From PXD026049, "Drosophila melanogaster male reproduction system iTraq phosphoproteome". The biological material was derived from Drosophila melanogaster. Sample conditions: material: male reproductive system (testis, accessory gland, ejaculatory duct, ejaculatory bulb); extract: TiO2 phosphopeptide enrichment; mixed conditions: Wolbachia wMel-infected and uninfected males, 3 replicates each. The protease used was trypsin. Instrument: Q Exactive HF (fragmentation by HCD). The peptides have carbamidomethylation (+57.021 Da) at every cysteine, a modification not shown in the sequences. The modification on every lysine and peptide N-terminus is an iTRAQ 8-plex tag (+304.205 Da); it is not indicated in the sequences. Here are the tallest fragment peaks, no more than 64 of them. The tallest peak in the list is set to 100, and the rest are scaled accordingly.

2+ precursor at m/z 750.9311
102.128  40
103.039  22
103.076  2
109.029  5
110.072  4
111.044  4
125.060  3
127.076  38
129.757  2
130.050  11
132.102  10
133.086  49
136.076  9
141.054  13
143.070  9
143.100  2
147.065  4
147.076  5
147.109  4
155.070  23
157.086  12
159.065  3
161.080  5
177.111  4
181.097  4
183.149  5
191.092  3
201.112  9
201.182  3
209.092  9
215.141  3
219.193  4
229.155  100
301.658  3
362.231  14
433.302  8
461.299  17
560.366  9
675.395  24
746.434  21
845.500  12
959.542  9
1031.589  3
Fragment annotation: 132.102 is y1+ +I, 229.155 is y2+ +P, 362.231 is b1+ +G, 461.299 is b2+ +V, 560.366 is b3+ +V, 675.395 is b4+ +D, 746.434 is b5+ +A, 845.500 is b6+ +V, 959.542 is b7+ +N, 433.302 is a2+
Interpretation: GVVDAVNALEPI (confident, 99%)
Theoretical neutral mass: 1499.8502 Da
Precursor error: -1.7 ppm
Share of listed intensity explained: 41%
Bonds covered: 9 of 11
Protein: Glutathione S-transferase S1 (GstS1, P41043)
Protein positions: 226-237
Specificity: one end was not made by the enzyme